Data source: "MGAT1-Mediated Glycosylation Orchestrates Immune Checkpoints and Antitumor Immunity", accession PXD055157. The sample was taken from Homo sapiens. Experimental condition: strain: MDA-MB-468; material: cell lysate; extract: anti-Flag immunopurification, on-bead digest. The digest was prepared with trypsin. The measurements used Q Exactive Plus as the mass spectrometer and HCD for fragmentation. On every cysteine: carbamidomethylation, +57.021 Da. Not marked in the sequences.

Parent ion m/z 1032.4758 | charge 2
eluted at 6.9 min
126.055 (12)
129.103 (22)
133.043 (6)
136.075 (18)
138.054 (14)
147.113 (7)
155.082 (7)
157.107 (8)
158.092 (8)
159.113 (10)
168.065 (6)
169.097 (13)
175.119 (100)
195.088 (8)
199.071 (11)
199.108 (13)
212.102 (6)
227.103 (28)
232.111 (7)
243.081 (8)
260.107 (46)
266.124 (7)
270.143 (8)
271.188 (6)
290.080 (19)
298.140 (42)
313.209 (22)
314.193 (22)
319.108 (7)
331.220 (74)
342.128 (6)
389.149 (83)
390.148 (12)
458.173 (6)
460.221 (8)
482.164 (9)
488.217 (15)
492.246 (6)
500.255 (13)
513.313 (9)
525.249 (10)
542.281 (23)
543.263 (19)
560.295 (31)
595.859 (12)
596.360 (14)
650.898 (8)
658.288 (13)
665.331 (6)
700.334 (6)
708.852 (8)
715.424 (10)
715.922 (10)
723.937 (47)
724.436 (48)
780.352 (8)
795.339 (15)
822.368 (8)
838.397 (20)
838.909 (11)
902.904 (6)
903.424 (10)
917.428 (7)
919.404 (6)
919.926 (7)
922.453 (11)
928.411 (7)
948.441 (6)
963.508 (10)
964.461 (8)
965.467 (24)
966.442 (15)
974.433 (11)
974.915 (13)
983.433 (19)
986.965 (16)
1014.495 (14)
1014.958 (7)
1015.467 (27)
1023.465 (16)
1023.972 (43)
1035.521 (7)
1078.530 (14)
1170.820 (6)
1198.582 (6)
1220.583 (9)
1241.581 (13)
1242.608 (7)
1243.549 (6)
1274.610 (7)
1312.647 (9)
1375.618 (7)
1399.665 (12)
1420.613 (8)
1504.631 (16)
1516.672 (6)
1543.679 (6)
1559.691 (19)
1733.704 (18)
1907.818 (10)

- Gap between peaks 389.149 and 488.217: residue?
  The spacing of 99.068 matches valine (V), whose residue mass is 99.068.

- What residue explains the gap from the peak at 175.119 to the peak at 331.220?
  The gap equals 156.101 and corresponds to arginine (R), which has a residue mass of 156.101.

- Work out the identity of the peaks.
  175.119 [y1 +R] | 331.220 [y2 +R] | 560.295 [y4 +ND] | 665.331 [y11(2+)] | 708.852 [y12(2+) +S] | 838.397 [y14(2+) +VC] | 260.107 [b2 +VC] | 389.149 [b3 +E] | 488.217 [b4 +V] | 1733.704 [b15] | 157.107 [y1-H2O] | 158.092 [y1-NH3] | 313.209 [y2-H2O] | 314.193 [y2-NH3] | 542.281 [y4-H2O] | 543.263 [y4-NH3] | 658.288 [y5-NH3] | 795.339 [y6-NH3] | 964.461 [y8-H2O] | 965.467 [y8-NH3] | 1078.530 [y9-NH3] | 1312.647 [y11-NH3] | 1399.665 [y12-NH3] | 700.334 [y12-NH3(2+)] | 1559.691 [y13-NH3] | 780.352 [y13-NH3(2+)] | 974.433 [y16-NH3(2+)] | 232.111 [a2] | 460.221 [a4] | 1023.465 [parent-H2O(2+)] | 1023.972 [parent-NH3(2+)] | 290.080 [internal CE] | 319.108 [internal CSA] | 482.164 [internal HDND] | 133.043 [C(cam) immonium] | 136.075 [Y immonium]

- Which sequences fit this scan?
  #1 VCEVCSAYLGLHDNDRR (99%)

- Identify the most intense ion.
  The peak at m/z 175.119 comes from y1, that is, the last residue (R), charge 1+.